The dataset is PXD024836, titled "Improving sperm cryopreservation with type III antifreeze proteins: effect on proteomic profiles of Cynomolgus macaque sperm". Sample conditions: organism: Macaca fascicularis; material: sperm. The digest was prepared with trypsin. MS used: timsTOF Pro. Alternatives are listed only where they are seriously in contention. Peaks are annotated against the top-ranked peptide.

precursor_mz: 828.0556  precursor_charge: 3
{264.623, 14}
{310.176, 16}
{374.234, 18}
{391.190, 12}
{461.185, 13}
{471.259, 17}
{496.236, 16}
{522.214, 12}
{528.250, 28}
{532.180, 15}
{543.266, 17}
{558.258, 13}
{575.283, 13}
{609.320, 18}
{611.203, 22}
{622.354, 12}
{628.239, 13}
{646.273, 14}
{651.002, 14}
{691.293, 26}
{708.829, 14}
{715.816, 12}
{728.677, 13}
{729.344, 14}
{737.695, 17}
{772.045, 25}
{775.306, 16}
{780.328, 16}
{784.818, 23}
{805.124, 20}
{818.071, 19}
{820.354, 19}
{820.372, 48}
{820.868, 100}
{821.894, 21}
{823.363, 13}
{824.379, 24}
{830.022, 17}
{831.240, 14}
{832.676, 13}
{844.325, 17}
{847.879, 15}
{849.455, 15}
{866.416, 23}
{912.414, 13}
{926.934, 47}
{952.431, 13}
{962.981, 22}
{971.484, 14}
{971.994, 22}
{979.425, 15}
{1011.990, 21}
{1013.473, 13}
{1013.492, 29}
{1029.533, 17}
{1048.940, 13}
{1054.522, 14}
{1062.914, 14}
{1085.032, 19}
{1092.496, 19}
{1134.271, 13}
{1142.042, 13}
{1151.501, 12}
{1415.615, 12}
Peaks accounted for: 391.19 -> y3 | 528.25 -> y4 | 926.93 -> y16 2+ | 1011.99 -> y18 2+ | 543.27 -> y9-H2O 2+
Peptide call: AEVC(cam)GIHTGPLEDSLFLDHSER (60%)